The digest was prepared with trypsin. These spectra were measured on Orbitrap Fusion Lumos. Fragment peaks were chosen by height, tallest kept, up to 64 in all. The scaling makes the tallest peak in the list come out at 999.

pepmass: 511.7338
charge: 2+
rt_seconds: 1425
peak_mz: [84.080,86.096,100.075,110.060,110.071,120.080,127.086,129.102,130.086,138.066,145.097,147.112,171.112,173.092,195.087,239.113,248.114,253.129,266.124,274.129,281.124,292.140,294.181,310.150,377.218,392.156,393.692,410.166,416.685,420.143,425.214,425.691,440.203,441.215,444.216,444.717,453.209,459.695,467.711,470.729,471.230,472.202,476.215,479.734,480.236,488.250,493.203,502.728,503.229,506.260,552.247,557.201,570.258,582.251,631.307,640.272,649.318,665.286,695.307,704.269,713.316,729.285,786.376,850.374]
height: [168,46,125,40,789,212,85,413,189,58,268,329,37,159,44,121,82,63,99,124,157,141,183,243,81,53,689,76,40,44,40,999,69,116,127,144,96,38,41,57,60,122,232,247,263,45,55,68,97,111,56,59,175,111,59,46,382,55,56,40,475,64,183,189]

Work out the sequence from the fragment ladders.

Precursor m/z = 511.7338, charge = 2+, neutral mass = 1021.453 Da.

y ladder, read from the C-terminal end, beginning with water plus a proton (19.018):
y1 147.112: +128.094 = K
y2 294.181: +147.069 = F
y3 441.215: +147.034 = M(+15.99)
y4 570.258: +129.043 = E
y5 713.316: +143.058 = E(+14.02)
y6 850.374: +137.058 = H
Spacing between the final y ion and MH+: 172.09 = a gap that fits A + T (order open)

Take a proton (1.007) as the start and read the b series from the N-terminus:
b2 173.092: +172.085 = a gap that fits A + T (order open)
b3 310.150: +137.058 = H
b4 453.209: +143.059 = E(+14.02)
b5 582.251: +129.042 = E
b6 729.285: +147.034 = M(+15.99)
Difference between MH+ less water and the last b ion: 275.16 = a gap that fits F + K (order open)

So far the sequence reads {172.085}HE(me)EM(ox)FK, with masses in place of the unread parts.

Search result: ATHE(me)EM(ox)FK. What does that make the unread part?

172.085: AT, 172.085 by calculation
Calculated mass 1021.454 Da; observed 1021.453 Da.

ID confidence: 0.90
Assignments:
Imm-K-NH3	84.08
Imm-H	110.07
Imm-F	120.08
y1-H2O	129.10
y1-NH3	130.09
a2	145.10
y1	147.11
b2	173.09
int TH	239.11
int HE(me)-CO	253.13
int HE(me)	281.12
b3-H2O	292.14
y2	294.18
b3	310.15
y3-CH4SO	377.22
int HE(me)E-H2O	392.16
y6-CH4SO++	393.69
int HE(me)E	410.17
y6-H2O++	416.69
int E(me)EM(ox)	420.14
a4	425.21
y6++	425.69
y3	441.22
y7-CH4SO++	444.22
y7-CH4SO++ iso1	444.72
b4	453.21
y7++	476.22
precursor-CH4SO++	479.73
precursor-CH4SO++ iso1	480.24
precursor-H2O++	502.73
y4-CH4SO	506.26
y4-H2O	552.25
int HE(me)EM(ox)	557.20
y4	570.26
b5	582.25
y5-CH4SO	649.32
b6-CH4SO	665.29
y5-H2O	695.31
y5	713.32
b6	729.29
y6-CH4SO	786.38
y6	850.37